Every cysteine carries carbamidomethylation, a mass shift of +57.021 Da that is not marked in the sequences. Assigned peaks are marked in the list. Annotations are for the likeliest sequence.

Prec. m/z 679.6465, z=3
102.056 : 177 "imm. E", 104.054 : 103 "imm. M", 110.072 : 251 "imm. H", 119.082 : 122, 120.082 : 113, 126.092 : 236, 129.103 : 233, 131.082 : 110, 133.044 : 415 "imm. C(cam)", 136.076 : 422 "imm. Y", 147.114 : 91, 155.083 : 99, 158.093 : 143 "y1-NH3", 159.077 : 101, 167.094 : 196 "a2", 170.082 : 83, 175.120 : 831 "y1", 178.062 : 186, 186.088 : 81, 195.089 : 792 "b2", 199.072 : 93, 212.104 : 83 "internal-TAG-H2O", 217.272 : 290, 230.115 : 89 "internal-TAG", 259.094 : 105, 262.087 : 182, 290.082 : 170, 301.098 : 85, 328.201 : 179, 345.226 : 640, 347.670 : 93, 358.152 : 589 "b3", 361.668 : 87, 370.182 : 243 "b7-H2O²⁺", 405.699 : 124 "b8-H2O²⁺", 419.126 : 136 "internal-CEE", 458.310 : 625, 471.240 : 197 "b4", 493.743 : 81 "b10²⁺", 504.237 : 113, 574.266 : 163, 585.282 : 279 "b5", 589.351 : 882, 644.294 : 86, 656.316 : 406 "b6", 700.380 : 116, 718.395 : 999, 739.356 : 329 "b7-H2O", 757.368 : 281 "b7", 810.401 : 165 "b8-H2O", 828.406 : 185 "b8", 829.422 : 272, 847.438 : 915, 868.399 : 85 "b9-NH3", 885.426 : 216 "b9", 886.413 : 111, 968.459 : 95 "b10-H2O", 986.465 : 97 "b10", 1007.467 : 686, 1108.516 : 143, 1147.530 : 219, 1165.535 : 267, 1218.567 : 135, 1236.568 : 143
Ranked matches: {"GHYLNATAGTCEEMIK[Malonyl]R": "99%"}
Mods: malonylation on K16
Calculated mass: 2035.9092 Da
Mass error: +4.2 ppm
Matched intensity: 43%
Backbone bonds with an ion: 10 of 16
Order not shown by the fragments: G1-H2, C11-K16

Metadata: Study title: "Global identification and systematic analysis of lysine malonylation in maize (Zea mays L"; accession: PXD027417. Species sampled: Zea mays. Sample conditions: strain: Qingnong-11; material: young leaves; time: four-leaf stage; setting: greenhouse, 25 °C; extract: anti-malonyllysine antibody enrichment of tryptic peptides. Proteolysis: trypsin. The mass spectrometer used was Q Exactive Plus, with HCD as the fragmentation method.